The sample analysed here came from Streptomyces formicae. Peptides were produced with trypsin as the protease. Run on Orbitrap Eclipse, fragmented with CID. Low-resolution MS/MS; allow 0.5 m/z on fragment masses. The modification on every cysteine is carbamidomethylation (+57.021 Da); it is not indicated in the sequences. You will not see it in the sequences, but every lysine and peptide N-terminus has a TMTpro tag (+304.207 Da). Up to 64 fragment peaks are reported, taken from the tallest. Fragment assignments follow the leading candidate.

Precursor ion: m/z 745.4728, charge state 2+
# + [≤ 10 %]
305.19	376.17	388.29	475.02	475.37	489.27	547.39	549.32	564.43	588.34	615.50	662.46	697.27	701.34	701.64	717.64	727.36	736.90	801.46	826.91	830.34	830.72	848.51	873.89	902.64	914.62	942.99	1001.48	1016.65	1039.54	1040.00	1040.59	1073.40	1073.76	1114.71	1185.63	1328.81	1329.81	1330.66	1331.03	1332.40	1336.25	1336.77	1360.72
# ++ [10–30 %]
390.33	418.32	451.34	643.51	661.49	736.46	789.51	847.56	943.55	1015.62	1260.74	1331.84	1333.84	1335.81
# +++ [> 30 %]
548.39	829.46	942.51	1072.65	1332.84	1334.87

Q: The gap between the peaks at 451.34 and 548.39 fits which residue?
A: Gap of 97.05 observed, consistent with residue mass 97.05 for proline (P).

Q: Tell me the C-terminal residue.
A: Lysine, written K.

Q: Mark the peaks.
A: y1 = 451.34, y2 = 548.39, y3 = 661.49, y4 = 847.56, y6 = 1015.62, y7 = 1072.65, b1 = 418.32, b2 = 475.37, b5 = 829.46, b6 = 942.51, b7 = 1039.54, a1 = 390.33, a4 = 615.50, a6 = 914.62, b4 or y3-H2O = 643.51, precursor-H2O++ = 736.46, y2 isotope = 549.32, y3 isotope = 662.46, b5 isotope = 830.34, y4 isotope = 848.51, y6 isotope = 1016.65

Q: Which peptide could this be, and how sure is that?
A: LGPAWLPK 99%

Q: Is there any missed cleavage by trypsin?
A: No, none.

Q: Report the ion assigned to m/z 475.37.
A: You are looking at b2 at m/z 475.37, which corresponds to the first 2 residues (LG), charge 1+.

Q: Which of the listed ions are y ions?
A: y1, y2, y3, y4, y6 and y7.

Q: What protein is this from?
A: TNT domain-containing protein (KY5_7796, A0A291QMU7), residues 59 to 66.